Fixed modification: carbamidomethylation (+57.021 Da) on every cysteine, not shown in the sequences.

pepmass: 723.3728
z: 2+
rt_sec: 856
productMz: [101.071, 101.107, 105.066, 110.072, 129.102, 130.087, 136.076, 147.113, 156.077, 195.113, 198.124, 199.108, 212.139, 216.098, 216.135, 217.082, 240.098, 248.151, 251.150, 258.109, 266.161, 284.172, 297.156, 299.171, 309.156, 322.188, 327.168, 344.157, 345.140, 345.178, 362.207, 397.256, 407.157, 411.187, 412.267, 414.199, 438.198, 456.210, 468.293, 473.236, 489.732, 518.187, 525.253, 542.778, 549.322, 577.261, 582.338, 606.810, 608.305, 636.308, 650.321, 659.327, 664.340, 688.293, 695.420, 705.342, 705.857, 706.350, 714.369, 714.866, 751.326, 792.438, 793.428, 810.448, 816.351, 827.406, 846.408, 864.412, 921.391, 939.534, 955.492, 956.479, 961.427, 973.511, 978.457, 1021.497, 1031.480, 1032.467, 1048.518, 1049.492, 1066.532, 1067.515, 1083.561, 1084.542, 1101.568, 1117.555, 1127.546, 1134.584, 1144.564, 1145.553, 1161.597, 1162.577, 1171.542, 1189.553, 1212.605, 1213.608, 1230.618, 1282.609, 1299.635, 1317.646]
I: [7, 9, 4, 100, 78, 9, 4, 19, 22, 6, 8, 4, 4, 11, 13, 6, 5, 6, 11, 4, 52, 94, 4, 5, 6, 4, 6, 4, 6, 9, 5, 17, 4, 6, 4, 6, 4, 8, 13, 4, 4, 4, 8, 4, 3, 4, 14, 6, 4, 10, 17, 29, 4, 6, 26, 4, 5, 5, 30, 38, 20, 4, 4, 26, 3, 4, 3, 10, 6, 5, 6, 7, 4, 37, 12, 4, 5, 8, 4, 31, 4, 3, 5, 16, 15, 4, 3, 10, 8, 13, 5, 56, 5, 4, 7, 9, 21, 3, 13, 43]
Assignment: KSQ[Deamidated]QYDLNALHK
Estimated probability: 0.99
Other contenders: nothing close
Modifications: deamidation on Q3; Formula: C63H100N18O21; Error: +0.0 ppm; Matched intensity: 85%; Backbone bonds with an ion: 11 of 11; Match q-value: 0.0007; Neutral mass: 1444.731 Da; Residues whose order the peaks leave open: none
Peak assignments:
* 101.071 = imm. Q
* 101.107 = a1
* 110.072 = imm. H
* 129.102 = y1-18
* 130.087 = y1-17
* 136.076 = imm. Y
* 147.113 = y1
* 198.124 = b2-18
* 199.108 = b2-17
* 216.135 = b2
* 217.082 = int. SQ[Deamidated]
* 251.150 = int. LH
* 258.109 = int. Q[Deamidated]Q
* 266.161 = y2-18
* 284.172 = y2
* 299.171 = int. LNA
* 322.188 = int. ALH
* 327.168 = b3-18
* 345.140 = int. SQ[Deamidated]Q
* 345.178 = b3
* 397.256 = y3
* 407.157 = int. QYD
* 414.199 = int. DLNA
* 456.210 = b4-17
* 468.293 = y4
* 473.236 = b4
* 489.732 = b8^2+
* 525.253 = b9^2+
* 542.778 = y9-17^2+
* 582.338 = y5
* 606.810 = y10-18^2+
* 650.321 = b11^2+
* 659.327 = y11^2+
* 695.420 = y6
* 714.369 = precursor-18^2+
* 714.866 = precursor-17^2+
* 751.326 = b6
* 792.438 = y7-18
* 793.428 = y7-17
* 810.448 = y7
* 846.408 = b7-18
* 864.412 = b7
* 955.492 = y8-18
* 956.479 = y8-17
* 961.427 = b8-17
* 973.511 = y8
* 978.457 = b8
* 1021.497 = a9
* 1031.480 = b9-18
* 1032.467 = b9-17
* 1049.492 = b9
* 1083.561 = y9-18
* 1084.542 = y9-17
* 1101.568 = y9
* 1134.584 = a10
* 1144.564 = b10-18
* 1145.553 = b10-17
* 1162.577 = b10
* 1212.605 = y10-18
* 1213.608 = y10-18 M+1
* 1230.618 = y10
* 1282.609 = b11-17
* 1299.635 = b11
* 1317.646 = y11

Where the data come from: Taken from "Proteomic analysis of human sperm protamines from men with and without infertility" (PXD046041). Species sampled: Homo sapiens. Conditions of this sample: material: sperm; extract: acid-extracted protamines, gel bands of protamine 1 and 2. Peptides were generated by digestion with trypsin. Measurements were performed with Orbitrap Fusion Lumos as the instrument.